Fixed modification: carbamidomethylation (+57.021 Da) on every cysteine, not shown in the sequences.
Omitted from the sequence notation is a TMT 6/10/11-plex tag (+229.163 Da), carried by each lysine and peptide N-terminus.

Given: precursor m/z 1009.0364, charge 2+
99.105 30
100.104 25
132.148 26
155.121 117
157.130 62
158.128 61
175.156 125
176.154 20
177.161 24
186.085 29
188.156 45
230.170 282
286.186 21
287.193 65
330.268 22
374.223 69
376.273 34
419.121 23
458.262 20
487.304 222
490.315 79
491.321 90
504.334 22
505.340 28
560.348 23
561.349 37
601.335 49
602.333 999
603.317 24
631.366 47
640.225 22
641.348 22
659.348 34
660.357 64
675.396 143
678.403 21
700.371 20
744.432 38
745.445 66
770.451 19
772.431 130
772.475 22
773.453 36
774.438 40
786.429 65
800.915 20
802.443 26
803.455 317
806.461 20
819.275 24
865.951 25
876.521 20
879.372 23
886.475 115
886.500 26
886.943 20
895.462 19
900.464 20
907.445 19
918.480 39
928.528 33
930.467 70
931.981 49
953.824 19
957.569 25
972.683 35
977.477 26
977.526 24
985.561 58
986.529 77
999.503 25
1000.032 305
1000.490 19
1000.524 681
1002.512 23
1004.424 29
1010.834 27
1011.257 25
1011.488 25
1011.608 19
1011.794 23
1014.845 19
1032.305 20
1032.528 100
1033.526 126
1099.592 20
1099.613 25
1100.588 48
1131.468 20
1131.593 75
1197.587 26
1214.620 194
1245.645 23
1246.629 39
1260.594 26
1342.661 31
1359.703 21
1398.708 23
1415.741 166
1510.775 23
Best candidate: GSLDGLNVNDQNANK
Probability: 0.99
Close rivals: none
PTMs: only the fixed ones
Monoisotopic mass: 2016.0642 Da
Mass error: -2.9 ppm
Matched intensity: 67%
Bonds covered: 14 of 14
Source protein: Small ribosomal subunit protein uS2c (rps2, A0A2K9YRY2)
Fragment matches: internal NA = 186.085; cleaved tag = 230.170; b1 = 287.193; b2 = 374.223; y1 = 376.273; b3 = 487.304; y2 = 490.315; y3 = 561.349; b4 = 602.333; b5-H2O = 641.348; b5 = 659.348; y4 = 675.396; b6 = 772.431; y5-NH3 = 786.429; y5 = 803.455; y14²⁺ = 865.951; b7 = 886.475; y6-H2O = 900.464; y6 = 918.480; b8 = 985.561; precursor-H2O²⁺ = 1000.032; precursor-NH3²⁺ = 1000.524; y7 = 1032.528; y7 iso1 = 1033.526; b9 = 1099.592; y8 = 1131.593; b10-NH3 = 1197.587; b10 = 1214.620; y9 = 1245.645; b11 = 1342.661; y11-NH3 = 1398.708; y11 = 1415.741

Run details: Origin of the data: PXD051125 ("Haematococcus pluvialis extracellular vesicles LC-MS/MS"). Conditions of this sample: organism: Haematococcus pluvialis; material: extracellular vesicles from culture medium; treatment: high light (350 µmol/m2/s) and sodium acetate (45 mM) stress; extract: exosome protein extraction kit, tryptic peptides; method: TMT labelling, HPLC fractionation, LC-MS/MS. Cleavage enzyme: trypsin.